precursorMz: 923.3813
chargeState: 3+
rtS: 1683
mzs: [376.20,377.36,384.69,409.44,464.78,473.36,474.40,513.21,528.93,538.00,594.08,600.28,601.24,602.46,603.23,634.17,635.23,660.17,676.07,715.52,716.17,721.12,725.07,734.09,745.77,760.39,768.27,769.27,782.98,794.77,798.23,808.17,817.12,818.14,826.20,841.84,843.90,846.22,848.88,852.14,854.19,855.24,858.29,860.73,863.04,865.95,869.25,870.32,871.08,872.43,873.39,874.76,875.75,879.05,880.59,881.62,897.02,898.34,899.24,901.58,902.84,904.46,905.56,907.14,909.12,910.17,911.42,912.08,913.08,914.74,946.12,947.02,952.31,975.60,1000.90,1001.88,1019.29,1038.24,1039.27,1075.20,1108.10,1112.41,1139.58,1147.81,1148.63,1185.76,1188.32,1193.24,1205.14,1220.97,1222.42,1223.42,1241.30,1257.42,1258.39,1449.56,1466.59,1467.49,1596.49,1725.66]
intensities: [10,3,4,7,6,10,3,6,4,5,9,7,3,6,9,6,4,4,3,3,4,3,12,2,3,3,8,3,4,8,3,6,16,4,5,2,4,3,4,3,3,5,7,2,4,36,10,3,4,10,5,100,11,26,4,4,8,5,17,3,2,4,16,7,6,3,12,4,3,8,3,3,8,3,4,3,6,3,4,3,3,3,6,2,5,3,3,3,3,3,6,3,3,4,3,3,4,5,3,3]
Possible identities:
* [TMT6plex]-AFGESSTES[Phospho]DEDEEEGC[Carbamidomethyl]SHK[TMT6plex] | 0.65
* [TMT6plex]-AFGESS[Phospho]TESDEDEEEGC[Carbamidomethyl]SHK[TMT6plex] | 0.20
* [TMT6plex]-AFGESST[Phospho]ESDEDEEEGC[Carbamidomethyl]SHK[TMT6plex] | 0.10
These differ only in where the modification sits.
Peak identities under the best match:
y1	376.20
y1 isotope	377.36
y2	513.21
y3	600.28
y3 isotope	601.24
b9++ or y8++	603.23
b4	634.17
y10++ or b11++	725.07
y4	760.39
y18-H2O+++	768.27
y5 or y12-H3PO4++	817.12
y12++	865.95
b19-H3PO4++	1147.81
b10-H3PO4	1222.42
b10-H3PO4 isotope	1223.42
b11	1449.56
b12-H3PO4	1466.59

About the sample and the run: The sample was sourced from Mus musculus. Experimental condition: strain: Collaborative Cross strains (mixed in multiplex); material: liver; treatment: fasted 6 hours; extract: Fe-NTA phosphopeptide enrichment; multiplexed samples: male and female mice of 58 Collaborative Cross strains plus pooled reference. Proteolytic enzyme: trypsin. How were the ions fragmented? By CID. Fragment masses are of low resolution, good to about 0.5 m/z.